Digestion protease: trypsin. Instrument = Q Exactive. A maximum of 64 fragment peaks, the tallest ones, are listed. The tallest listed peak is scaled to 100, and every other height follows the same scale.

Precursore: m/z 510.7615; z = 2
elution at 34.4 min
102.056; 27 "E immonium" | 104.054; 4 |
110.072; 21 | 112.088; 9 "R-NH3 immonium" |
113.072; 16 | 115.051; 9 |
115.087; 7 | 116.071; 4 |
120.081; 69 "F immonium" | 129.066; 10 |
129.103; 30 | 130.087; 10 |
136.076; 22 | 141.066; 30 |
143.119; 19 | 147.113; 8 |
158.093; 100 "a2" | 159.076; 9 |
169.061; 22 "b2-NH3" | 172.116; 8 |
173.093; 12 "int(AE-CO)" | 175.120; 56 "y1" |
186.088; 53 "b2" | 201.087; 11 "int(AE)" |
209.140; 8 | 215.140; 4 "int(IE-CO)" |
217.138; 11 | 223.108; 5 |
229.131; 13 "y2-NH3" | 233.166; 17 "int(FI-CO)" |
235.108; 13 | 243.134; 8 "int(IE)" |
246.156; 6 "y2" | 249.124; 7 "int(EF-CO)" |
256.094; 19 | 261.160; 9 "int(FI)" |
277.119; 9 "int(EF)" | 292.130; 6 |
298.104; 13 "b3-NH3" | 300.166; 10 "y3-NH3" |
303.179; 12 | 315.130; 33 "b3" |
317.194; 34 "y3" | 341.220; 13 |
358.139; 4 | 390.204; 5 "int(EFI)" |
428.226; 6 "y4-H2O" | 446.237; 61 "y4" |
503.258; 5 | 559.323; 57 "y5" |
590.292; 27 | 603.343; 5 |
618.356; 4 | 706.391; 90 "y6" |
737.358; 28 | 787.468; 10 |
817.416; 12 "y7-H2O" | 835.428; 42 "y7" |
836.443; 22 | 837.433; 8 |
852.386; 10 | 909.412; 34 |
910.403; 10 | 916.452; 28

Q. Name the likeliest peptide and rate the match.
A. NAEFIEAAR (99%)

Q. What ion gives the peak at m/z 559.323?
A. The ion at m/z 559.323 is y5, corresponding to the last 5 residues (IEAAR), charge 1+.